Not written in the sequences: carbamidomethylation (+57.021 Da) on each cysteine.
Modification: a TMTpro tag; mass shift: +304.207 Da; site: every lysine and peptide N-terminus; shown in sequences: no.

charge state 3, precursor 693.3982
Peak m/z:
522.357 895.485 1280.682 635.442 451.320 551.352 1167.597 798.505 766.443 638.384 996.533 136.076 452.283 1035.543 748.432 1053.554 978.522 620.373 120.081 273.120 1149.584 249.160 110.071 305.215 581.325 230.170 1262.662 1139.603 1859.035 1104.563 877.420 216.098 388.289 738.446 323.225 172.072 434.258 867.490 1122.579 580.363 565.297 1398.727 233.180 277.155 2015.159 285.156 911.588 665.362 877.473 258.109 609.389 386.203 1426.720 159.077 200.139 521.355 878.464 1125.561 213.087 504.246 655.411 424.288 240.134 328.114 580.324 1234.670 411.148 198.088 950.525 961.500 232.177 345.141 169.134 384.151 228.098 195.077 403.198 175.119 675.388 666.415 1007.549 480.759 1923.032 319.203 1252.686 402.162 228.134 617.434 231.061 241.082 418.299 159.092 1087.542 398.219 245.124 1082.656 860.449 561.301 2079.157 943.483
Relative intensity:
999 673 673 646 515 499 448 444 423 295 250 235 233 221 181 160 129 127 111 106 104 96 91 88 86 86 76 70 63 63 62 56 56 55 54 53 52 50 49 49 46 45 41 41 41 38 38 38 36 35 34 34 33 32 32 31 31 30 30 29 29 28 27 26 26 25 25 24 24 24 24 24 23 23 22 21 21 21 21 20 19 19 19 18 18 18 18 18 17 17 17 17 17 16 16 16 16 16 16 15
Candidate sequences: {"FVSQETGNLYIAK": 0.99}
Formula: C83[13C]14H154N18[15N]4O27; Mass error: +1.1 ppm; Bond coverage: 12 of 12; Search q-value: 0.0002; Protein: Contactin-4 (Cntn4, Q62845); Residues: 171-183; Species: Rattus norvegicus; Measured neutral mass: 2077.173 Da
Marked peaks: {"imm(F)": 120.081, "imm(Y)": 136.076, "internal TG": 159.077, "internal GN": 172.072, "internal SQ-H2O": 198.088, "internal NL-CO": 200.139, "internal SQ": 216.098, "internal NL": 228.134, "internal LY-CO": 249.160, "internal QE": 258.109, "internal TGN": 273.120, "internal LY": 277.155, "internal GNL": 285.156, "whole tag": 305.215, "internal SQE": 345.141, "internal TGNL": 386.203, "internal ETGN": 402.162, "a1": 424.288, "y1": 451.320, "b1": 452.283, "y2": 522.357, "b2": 551.352, "y3-H2O": 617.434, "b3-H2O": 620.373, "y3": 635.442, "b3": 638.384, "a4": 738.446, "b4-H2O": 748.432, "b4": 766.443, "y4": 798.505, "a5": 867.490, "b5-H2O": 877.473, "b5-NH3": 878.464, "b5": 895.485, "y5": 911.588, "b6-H2O": 978.522, "b6": 996.533, "b7-H2O": 1035.543, "b7": 1053.554, "y7": 1082.656, "a8": 1139.603, "b8-H2O": 1149.584, "b8": 1167.597, "a9": 1252.686, "b9-H2O": 1262.662, "b9": 1280.682, "b10-NH3": 1426.720}

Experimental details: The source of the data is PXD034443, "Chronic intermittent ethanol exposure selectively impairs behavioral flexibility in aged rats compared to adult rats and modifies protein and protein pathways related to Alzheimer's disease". Organism of origin: Rattus norvegicus. Recorded for this sample: material: hippocampus; time: young adult (8 weeks old at start); tmt mix: ethanol gavage and water gavage rats; fraction: 11. Protease used: trypsin. For these measurements the instrument was Q Exactive HF.